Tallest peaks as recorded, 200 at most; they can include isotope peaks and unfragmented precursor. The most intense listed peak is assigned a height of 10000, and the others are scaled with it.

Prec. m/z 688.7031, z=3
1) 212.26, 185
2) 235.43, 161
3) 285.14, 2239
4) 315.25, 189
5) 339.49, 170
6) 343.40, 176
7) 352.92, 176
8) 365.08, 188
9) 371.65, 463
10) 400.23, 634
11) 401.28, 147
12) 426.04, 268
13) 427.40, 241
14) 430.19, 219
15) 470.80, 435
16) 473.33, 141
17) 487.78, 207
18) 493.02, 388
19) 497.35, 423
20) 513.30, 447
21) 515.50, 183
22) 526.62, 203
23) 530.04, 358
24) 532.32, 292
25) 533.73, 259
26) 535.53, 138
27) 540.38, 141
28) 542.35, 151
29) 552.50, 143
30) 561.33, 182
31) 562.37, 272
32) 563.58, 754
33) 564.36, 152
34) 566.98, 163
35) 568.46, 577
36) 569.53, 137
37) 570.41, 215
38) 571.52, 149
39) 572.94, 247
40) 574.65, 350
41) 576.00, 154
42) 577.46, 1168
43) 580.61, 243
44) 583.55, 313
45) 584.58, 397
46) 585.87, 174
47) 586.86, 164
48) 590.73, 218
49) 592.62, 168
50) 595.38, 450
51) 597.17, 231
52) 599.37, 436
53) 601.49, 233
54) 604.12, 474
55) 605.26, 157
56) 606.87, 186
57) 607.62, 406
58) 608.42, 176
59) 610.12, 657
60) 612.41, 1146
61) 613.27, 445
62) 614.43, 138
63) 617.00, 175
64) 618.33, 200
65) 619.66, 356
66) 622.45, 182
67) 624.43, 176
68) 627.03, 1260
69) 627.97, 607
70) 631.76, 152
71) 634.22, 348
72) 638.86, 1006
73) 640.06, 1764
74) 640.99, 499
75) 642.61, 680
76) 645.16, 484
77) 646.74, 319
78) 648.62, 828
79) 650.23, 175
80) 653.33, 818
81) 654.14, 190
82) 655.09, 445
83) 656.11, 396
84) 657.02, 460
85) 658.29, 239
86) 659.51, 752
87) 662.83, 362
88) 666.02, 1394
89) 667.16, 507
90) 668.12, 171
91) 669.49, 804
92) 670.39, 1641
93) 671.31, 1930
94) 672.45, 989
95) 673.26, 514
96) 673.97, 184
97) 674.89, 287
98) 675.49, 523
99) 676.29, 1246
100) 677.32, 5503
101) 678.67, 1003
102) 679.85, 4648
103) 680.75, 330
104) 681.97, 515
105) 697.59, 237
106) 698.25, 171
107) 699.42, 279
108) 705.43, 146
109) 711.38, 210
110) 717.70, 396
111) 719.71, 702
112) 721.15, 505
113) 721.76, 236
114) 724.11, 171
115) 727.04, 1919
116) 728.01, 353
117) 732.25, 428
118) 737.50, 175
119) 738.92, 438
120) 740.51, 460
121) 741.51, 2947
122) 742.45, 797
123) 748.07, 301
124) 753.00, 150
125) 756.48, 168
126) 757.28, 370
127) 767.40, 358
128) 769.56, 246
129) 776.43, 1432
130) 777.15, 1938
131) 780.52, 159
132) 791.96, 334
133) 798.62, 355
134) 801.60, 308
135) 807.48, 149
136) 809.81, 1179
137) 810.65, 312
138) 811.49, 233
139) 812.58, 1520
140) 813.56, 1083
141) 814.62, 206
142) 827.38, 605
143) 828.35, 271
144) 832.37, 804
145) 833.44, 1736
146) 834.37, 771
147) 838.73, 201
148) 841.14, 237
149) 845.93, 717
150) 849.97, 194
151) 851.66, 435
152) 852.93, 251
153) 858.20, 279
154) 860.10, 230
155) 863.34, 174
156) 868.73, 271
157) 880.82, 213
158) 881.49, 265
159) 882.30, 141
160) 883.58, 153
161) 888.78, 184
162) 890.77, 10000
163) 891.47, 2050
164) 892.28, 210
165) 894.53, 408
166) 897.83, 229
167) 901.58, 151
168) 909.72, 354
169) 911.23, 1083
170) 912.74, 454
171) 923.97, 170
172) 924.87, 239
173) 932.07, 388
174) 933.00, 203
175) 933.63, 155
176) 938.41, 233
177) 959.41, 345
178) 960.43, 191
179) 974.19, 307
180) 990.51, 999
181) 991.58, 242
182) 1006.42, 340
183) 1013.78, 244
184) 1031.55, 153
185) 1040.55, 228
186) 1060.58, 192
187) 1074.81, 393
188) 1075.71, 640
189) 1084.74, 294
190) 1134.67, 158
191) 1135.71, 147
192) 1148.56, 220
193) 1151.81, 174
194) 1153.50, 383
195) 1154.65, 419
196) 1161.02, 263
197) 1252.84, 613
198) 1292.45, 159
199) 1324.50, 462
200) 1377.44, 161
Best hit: FHDIVGSAYYVAPEVLKR
Reliability: 0.99
PTMs: none | Calculated monoisotopic mass: 2063.0840 Da | Matched intensity: 31% | Backbone bonds with an ion: 11 of 17 | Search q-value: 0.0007 | Neutral mass: 2063.087 Da | Residues whose order the peaks leave open: S7-A8, P13-R18
Interpreted peaks: 285.14 [b2], 400.23 [b3], 401.28 [b3 13C], 513.30 [b4], 577.46 [b10^2+], 612.41 [b5], 613.27 [b5 13C], 627.03 [b11^2+], 640.06 [y17^3+], 653.33 [b12-H2O^2+], 669.49 [b6], 727.04 [y13^2+], 741.51 [y6], 742.45 [y6 13C], 776.43 [y14^2+], 812.58 [y7], 827.38 [b8], 828.35 [b8 13C], 833.44 [y15^2+], 890.77 [y16^2+], 990.51 [b9], 991.58 [b9 13C], 1153.50 [b10]

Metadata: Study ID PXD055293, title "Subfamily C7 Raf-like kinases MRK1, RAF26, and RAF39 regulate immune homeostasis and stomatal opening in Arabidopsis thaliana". This sample is of Arabidopsis thaliana origin. Digested with trypsin. The experiment used Orbitrap Fusion as its mass spectrometer. Low-resolution MS/MS; allow 0.5 m/z on fragment masses.